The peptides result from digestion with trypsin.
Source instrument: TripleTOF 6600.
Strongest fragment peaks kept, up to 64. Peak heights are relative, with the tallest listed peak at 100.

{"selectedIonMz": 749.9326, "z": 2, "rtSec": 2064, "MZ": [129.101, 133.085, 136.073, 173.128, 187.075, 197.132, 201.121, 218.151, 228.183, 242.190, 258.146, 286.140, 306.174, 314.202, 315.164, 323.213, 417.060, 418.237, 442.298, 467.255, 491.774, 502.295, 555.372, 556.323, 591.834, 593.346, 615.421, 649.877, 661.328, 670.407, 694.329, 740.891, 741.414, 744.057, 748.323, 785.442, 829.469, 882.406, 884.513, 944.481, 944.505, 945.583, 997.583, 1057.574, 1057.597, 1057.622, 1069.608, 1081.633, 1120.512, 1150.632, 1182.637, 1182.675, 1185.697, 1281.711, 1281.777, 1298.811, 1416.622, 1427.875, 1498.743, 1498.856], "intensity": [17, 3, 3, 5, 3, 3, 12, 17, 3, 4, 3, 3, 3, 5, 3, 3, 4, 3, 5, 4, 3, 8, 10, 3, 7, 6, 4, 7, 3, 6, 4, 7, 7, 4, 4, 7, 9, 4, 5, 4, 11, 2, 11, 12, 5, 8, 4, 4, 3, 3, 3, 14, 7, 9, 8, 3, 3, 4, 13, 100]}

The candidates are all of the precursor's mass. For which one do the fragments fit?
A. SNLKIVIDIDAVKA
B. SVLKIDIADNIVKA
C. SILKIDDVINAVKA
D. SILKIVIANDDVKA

Select C (SILKIDDVINAVKA). For the b and y ions, the match counts are 5 for A, 4 for B, 18 for C and 12 for D.

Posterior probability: 90%
Ion assignments: 173.128 -> a_2+; 201.121 -> b_2+; 218.151 -> y_2+; 314.202 -> b_3+; 442.298 -> b_4+; 502.295 -> y_5+; 556.323 -> b_10++; 591.834 -> b_11++; 593.346 -> y_11++; 649.877 -> y_12++; 670.407 -> b_6+; 785.442 -> b_7+; 829.469 -> y_8+; 884.513 -> b_8+; 944.505 -> y_9+; 997.583 -> b_9+; 1057.597 -> y_10+; 1182.675 -> b_11+; 1185.697 -> y_11+